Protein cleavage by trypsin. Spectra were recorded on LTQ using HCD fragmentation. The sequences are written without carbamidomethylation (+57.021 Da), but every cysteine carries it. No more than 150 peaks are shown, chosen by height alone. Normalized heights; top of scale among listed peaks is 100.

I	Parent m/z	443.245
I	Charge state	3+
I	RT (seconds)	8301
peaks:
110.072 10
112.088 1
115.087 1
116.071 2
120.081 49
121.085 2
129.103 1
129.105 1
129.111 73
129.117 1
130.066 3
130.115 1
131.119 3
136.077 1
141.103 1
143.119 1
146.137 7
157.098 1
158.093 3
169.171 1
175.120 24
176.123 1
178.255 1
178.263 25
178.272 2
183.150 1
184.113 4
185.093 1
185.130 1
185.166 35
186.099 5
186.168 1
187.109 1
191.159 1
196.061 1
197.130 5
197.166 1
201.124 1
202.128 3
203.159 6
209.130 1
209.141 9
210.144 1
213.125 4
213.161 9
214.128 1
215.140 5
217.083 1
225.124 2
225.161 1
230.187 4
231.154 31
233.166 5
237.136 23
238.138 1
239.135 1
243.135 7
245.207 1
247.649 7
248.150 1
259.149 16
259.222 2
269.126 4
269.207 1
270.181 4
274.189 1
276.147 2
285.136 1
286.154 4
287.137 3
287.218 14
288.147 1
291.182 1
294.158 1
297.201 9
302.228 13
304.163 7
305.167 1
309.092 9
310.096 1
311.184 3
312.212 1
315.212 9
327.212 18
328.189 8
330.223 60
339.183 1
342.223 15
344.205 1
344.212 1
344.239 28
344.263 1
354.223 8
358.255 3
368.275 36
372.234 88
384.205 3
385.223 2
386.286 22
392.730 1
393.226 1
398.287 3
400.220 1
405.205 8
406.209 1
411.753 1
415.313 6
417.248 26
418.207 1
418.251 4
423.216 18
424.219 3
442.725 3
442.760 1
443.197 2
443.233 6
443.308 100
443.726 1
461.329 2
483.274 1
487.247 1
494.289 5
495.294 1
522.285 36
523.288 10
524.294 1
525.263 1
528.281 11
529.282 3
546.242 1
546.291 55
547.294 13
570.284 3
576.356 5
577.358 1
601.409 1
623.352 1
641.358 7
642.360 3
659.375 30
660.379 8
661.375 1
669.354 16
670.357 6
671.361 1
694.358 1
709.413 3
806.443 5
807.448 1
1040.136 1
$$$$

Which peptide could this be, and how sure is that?
HVWVFIELER
Probability correct: 0.99
Other candidates: nothing close

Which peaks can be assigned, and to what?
{"175.12": "y1", "304.16": "y2", "417.25": "y3", "209.13": "y3++", "546.29": "y4", "659.38": "y5", "806.44": "y6", "237.14": "b2", "423.22": "b3", "522.29": "b4", "669.35": "b5", "158.09": "y1-NH3", "286.15": "y2-H2O", "287.14": "y2-NH3", "400.22": "y3-NH3", "528.28": "y4-H2O", "641.36": "y5-H2O", "405.21": "b3-H2O", "209.14": "a2", "494.29": "a4", "385.22": "internal VWV", "110.07": "imm. H", "112.09": "imm. R-NH3", "120.08": "imm. F", "121.09": "imm. F iso1", "176.12": "y1 iso1", "210.14": "a2 iso1", "238.14": "b2 iso1", "305.17": "y2 iso1", "406.21": "b3-H2O iso1", "418.25": "y3 iso1", "424.22": "b3 iso1", "495.29": "a4 iso1", "523.29": "b4 iso1", "524.29": "b4 iso2", "529.28": "y4-H2O iso1", "547.29": "y4 iso1", "642.36": "y5-H2O iso1", "660.38": "y5 iso1", "670.36": "b5 iso1", "671.36": "b5 iso2", "807.45": "y6 iso1"}